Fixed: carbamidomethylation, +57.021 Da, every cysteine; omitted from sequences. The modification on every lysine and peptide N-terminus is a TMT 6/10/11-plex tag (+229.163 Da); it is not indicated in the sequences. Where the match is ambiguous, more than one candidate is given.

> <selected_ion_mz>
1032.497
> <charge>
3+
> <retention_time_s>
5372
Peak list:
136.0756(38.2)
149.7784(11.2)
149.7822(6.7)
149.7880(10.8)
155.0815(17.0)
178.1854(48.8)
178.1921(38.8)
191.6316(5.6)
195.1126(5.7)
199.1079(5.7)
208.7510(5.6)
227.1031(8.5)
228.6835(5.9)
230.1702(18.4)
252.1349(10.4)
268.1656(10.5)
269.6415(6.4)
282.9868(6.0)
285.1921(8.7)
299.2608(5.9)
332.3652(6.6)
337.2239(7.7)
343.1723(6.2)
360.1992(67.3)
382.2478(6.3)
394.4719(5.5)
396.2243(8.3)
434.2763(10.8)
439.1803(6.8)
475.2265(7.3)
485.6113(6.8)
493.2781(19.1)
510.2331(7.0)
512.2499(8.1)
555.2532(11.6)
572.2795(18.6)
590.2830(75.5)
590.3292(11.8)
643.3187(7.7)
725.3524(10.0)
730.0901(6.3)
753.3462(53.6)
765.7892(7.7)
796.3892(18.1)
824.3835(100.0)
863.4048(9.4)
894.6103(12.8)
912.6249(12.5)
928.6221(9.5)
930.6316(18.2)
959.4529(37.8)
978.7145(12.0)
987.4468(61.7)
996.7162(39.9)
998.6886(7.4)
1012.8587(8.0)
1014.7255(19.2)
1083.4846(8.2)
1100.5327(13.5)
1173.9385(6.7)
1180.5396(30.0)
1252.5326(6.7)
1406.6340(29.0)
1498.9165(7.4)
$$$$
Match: GGMDYAYIPPPGLQPEPGYGYAPN(+0.98)QGR
Probability: 0.99
Modified residues: deamidation on N24
Elemental formula: C138[13C]4H204N33[15N]O42S
Calculated monoisotopic mass: 3094.4698 Da
Explained intensity: 64%
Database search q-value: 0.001
Protein: Lipoma-preferred partner (LPP, Q93052)
Protein positions: 269-295
Species: Homo sapiens
Peak assignments: 136.0756 -> imm. Y, 155.0815 -> internal PG, 195.1126 -> internal PP, 199.1079 -> internal PE-CO, 227.1031 -> internal PE, 230.1702 -> cleaved tag, 252.1349 -> internal PPG, 268.1656 -> internal PGL, 343.1723 -> y3-NH3, 360.1992 -> y3, 396.2243 -> internal PGLQ, 475.2265 -> y4, 493.2781 -> internal PPGLQ, 555.2532 -> y5-NH3, 572.2795 -> y5, 590.2830 -> b4, 590.3292 -> internal PPPGLQ, 643.3187 -> y6, 725.3524 -> a5, 753.3462 -> b5, 796.3892 -> a6, 824.3835 -> b6, 863.4048 -> y8, 959.4529 -> a7, 987.4468 -> b7, 1083.4846 -> y10, 1100.5327 -> b8, 1180.5396 -> y11, 1406.6340 -> y13

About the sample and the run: The specimen is from Homo sapiens. Proteins were digested with trypsin. Run on Q Exactive, fragmented with HCD.